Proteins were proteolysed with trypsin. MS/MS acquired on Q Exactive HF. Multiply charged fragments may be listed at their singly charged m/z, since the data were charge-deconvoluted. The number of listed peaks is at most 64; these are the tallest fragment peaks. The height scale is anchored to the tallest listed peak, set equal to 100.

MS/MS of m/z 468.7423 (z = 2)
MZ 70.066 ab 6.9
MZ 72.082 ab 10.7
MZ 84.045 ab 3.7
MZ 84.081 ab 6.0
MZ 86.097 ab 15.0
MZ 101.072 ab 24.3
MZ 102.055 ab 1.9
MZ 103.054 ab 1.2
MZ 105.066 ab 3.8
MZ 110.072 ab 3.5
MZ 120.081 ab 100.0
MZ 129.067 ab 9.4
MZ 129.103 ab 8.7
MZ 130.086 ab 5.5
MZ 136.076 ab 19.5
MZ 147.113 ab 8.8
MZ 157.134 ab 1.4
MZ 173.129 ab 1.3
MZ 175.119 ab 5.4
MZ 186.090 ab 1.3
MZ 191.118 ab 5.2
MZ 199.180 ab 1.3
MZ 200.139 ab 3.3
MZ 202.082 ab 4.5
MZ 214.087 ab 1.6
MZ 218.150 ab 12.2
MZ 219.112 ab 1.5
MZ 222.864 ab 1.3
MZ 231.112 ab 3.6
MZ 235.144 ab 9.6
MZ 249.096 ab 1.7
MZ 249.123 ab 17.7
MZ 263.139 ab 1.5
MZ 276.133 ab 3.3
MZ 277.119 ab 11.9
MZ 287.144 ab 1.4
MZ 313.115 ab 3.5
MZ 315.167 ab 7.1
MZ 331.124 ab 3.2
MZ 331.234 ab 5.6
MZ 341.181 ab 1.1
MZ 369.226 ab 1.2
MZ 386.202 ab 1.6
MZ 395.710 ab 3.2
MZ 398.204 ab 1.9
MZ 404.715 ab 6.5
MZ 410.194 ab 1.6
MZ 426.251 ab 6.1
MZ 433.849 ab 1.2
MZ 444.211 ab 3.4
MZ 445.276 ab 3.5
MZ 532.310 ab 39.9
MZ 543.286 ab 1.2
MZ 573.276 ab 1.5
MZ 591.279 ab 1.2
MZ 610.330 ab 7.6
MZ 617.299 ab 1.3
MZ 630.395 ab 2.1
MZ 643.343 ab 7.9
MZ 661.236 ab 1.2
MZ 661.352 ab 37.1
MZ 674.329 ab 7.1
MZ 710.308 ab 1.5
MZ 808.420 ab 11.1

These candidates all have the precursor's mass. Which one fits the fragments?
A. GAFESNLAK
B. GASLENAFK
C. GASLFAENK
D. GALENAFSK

It's A: GAFESNLAK. The b and y ion matches total 10 for A, 4 for B, 4 for C and 4 for D.

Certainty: 99%
Peak identities:
immonium F: 120.081
y5: 532.310
y6: 661.352
a2: 101.072
internal-FE-CO: 249.123
immonium L/I: 86.097
y2: 218.150
internal-FE: 277.119
y7: 808.420
b2: 129.067
y1: 147.113
y1-H2O: 129.103
y6-H2O: 643.343
internal-SNL: 315.167
y7^2: 404.715
immonium K-NH3: 84.081
y3: 331.234
y1-NH3: 130.086
internal-AF-CO: 191.118
internal-SN: 202.082
immonium E-H2O: 84.045
internal-ESN-H2O: 313.115
y4: 445.276
internal-ESNL: 444.211
b3: 276.133
y2-H2O: 200.139
internal-ESN: 331.124
y7-H2O^2: 395.710
immonium E: 102.055
internal-SNLA: 386.202
internal-AF: 219.112